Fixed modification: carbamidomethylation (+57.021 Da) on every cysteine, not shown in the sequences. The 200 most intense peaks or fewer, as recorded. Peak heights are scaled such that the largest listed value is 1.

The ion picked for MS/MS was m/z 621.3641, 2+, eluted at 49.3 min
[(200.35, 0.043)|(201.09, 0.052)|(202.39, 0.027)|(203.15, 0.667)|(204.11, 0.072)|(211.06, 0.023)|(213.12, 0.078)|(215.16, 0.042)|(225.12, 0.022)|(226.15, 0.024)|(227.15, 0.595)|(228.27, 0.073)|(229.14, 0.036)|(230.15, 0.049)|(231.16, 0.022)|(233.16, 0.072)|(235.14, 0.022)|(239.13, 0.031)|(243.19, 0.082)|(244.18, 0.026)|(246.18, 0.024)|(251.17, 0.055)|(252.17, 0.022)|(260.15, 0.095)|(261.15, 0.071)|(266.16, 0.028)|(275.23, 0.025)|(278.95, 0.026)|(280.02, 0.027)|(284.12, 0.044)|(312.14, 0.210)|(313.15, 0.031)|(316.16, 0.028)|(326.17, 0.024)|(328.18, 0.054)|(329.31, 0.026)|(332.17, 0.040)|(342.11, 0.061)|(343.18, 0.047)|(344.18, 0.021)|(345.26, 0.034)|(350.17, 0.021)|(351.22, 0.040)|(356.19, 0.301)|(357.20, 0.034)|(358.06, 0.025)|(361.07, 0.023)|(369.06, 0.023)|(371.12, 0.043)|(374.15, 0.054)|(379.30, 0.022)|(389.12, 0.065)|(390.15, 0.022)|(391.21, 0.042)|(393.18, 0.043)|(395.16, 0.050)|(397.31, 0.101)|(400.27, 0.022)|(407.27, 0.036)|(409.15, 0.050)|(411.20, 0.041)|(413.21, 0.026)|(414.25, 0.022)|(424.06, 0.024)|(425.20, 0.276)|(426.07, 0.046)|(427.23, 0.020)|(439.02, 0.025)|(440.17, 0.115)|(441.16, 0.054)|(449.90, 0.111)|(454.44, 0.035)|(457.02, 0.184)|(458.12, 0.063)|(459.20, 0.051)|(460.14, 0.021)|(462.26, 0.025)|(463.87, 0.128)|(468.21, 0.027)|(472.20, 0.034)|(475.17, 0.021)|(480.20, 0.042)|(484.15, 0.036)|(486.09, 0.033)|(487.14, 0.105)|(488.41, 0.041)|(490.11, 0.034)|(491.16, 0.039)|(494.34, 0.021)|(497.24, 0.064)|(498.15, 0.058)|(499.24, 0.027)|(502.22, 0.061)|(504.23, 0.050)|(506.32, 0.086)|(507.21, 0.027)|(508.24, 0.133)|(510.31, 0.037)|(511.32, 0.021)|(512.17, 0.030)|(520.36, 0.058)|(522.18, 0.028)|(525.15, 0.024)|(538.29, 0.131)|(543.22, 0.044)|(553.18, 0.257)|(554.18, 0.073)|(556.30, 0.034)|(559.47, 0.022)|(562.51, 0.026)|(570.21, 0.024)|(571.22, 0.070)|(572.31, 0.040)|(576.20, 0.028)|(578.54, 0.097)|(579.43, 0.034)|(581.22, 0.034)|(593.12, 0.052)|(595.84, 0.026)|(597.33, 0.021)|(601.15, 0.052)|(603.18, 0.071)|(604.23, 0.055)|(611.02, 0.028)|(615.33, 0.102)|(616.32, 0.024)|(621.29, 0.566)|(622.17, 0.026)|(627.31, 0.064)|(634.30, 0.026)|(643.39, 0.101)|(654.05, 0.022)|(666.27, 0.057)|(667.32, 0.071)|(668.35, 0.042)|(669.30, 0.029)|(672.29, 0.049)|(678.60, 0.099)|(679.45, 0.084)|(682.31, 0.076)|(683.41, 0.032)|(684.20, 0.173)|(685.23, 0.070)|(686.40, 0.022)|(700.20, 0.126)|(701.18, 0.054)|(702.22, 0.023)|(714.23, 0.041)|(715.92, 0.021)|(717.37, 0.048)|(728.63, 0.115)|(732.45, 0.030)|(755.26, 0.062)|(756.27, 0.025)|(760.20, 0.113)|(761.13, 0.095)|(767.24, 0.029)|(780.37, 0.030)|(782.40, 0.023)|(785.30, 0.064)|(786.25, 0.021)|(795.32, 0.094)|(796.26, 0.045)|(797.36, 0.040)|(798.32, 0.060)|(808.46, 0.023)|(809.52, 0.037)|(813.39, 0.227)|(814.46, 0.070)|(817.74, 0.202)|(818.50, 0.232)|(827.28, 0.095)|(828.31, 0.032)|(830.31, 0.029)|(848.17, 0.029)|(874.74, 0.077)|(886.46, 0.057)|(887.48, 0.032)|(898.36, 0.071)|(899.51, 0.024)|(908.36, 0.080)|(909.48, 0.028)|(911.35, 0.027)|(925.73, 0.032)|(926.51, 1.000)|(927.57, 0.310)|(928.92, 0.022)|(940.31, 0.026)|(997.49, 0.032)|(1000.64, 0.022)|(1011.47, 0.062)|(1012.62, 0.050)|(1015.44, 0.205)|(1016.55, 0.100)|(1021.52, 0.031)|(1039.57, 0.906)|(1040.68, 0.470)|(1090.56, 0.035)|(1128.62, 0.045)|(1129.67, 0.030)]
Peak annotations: y2 at 203.15; y3 at 316.16; y6 at 627.31; y8 at 886.46; y9 at 1015.44; y9(2+) at 508.24; y10 at 1128.62; b2 at 227.15; b3 at 356.19; b4 at 487.14; b5 at 615.33; b7 at 827.28; b8 at 926.51; b8(2+) at 463.87; b9 at 1039.57; y4-H2O at 397.31; b5-H2O at 597.33; b9-H2O at 1021.52; a3 at 328.18; b3+i at 357.20; b5+i at 616.32; b7+i at 828.31; y8+i at 887.48; b8+i at 927.57; y9+i at 1016.55; b9+i at 1040.68; y10+i at 1129.67
ID: ILEMKPDVILA
Estimated probability: 99%
PTMs: none; Elemental formula: C57H100N12O16S; Calculated monoisotopic mass: 1240.7101 Da; Precursor error: +2.9 ppm; Share of listed intensity explained: 37%; Bond coverage: 8 of 10; Source protein: Iron-uptake system-binding protein (feuA, P40409); Residues: 111-121; Taxon: Bacillus subtilis; Precursor neutral mass: 1240.714 Da; Specificity: one end was not made by the enzyme

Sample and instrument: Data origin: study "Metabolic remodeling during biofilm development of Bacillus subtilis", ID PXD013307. Derived from Bacillus subtilis subsp. subtilis NCIB 3610 = ATCC 6051 = DSM 10. Conditions of this sample: strain: NCIB 3610; material: pellicle biofilm cells; time: 28 h. Digestion enzyme: trypsin. Acquired with HCD fragmentation. Expect fragment mass errors of up to 0.5 m/z.